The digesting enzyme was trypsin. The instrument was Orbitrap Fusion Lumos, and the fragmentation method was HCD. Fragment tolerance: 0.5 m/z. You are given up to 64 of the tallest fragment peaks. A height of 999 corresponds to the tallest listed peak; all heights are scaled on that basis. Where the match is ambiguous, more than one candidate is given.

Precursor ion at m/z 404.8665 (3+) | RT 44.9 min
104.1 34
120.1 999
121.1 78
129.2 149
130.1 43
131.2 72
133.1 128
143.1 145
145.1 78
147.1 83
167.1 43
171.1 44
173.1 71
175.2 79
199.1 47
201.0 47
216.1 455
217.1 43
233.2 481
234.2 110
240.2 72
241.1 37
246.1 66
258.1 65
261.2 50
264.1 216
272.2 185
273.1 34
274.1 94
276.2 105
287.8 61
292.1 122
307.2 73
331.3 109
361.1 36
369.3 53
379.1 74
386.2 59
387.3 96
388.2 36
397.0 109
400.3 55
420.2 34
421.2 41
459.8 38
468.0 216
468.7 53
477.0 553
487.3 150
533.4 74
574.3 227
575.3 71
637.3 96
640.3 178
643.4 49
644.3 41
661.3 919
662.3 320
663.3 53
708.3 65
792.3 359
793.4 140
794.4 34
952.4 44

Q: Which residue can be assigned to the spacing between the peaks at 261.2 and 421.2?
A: The gap amounts to 160.0; the matching residue is cysteine (C) with carbamidomethylation at residue mass 160.0.

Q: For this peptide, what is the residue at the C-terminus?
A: Arginine, R.

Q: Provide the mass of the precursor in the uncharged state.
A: That works out to 1211.578 Da: (m/z − 1.00728) × 3.

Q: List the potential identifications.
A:
1. FIC[Carbamidomethyl]MSSSKPR	99%

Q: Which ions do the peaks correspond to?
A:
- 175.2: y1
- 272.2: y2
- 400.3: y3
- 487.3: y4
- 574.3: y5
- 287.8: y5++
- 661.3: y6
- 331.3: y6++
- 792.3: y7
- 397.0: y7++
- 952.4: y8
- 477.0: y8++
- 533.4: y9++
- 261.2: b2
- 421.2: b3
- 643.4: y6-H2O
- 233.2: a2
- 104.1: immonium M
- 120.1: immonium F
- 575.3: y5 M+1
- 662.3: y6 M+1
- 793.4: y7 M+1

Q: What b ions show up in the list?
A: b2 and b3.

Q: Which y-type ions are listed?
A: y1, y2, y3, y4, y5, y6, y7, y8 and y9.

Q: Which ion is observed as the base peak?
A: Identity of m/z 120.1: immonium F - the immonium ion of phenylalanine.

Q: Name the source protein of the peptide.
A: Germ cell nuclear acidic protein (Gcna, A0A1D9BZF0), residues 402 to 411.